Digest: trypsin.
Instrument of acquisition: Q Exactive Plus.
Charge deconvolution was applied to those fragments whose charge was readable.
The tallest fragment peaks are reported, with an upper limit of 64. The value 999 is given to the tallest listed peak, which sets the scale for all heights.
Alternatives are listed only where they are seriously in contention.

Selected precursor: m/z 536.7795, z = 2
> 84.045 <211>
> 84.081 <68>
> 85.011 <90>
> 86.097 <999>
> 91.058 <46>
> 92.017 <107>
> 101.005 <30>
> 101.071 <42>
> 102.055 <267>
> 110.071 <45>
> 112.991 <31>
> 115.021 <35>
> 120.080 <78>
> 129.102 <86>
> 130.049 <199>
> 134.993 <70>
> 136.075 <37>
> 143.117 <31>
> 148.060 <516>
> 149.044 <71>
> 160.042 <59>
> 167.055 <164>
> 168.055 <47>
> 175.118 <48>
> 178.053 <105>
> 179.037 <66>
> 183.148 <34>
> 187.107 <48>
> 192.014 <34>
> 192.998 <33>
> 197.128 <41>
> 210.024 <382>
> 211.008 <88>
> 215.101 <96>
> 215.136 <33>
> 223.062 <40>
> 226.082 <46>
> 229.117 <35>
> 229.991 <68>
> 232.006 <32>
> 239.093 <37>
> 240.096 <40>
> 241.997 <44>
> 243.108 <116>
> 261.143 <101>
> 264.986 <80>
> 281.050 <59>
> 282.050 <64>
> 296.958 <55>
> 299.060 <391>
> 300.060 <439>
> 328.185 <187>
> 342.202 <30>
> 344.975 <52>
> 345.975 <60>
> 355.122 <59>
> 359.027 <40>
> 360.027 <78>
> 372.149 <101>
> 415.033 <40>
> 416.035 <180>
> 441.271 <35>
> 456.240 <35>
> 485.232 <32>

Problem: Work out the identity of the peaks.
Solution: 148.060: y1; 261.143: y2; 215.101: b2; 328.185: b3; 441.271: b4; 130.049: y1-H2O; 187.107: a2; 342.202: int DLL; 372.149: int NQE; 456.240: int DLLN; 485.232: int LNQE; 84.045: immonium E-H2O; 86.097: immonium L/I; 101.071: immonium Q; 102.055: immonium E

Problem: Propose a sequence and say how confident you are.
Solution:
1. VDLLNQEIE, 98%

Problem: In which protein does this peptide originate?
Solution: Keratin, type II cytoskeletal 2 epidermal (KRT2, P35908), residues 303 to 311.

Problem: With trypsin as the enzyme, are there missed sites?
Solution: No site was missed.

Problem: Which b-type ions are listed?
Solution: b2, b3 and b4.

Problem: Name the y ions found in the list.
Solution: y1 and y2.